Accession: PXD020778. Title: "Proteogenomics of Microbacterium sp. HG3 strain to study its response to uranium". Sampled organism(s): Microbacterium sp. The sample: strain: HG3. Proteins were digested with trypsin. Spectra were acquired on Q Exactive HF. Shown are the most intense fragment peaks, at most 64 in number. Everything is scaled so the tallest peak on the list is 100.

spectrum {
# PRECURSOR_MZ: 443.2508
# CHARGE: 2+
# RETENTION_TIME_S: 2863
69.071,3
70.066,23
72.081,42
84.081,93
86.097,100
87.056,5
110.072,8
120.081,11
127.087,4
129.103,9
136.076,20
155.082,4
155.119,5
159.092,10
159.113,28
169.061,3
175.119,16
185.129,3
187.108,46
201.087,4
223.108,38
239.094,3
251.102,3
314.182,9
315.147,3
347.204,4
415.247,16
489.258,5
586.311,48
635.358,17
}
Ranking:
#1 SVIPGAWR, confident
Modified residues: none
Formula: C41H64N12O10
Calculated mass: 884.4868 Da
Mass error: +0.2 ppm
Explained intensity: 57%
Bonds covered: 4 of 7
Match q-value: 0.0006
Measured neutral mass: 884.487 Da
What each peak is: 175.119 y(1); 489.258 y(4); 586.311 y(5); 187.108 b(2); 159.113 a(2); 127.087 internal PG-CO; 155.082 internal PG; 315.147 internal GAW; 70.066 Imm-P; 72.081 Imm-V; 86.097 Imm-L/I; 159.092 Imm-W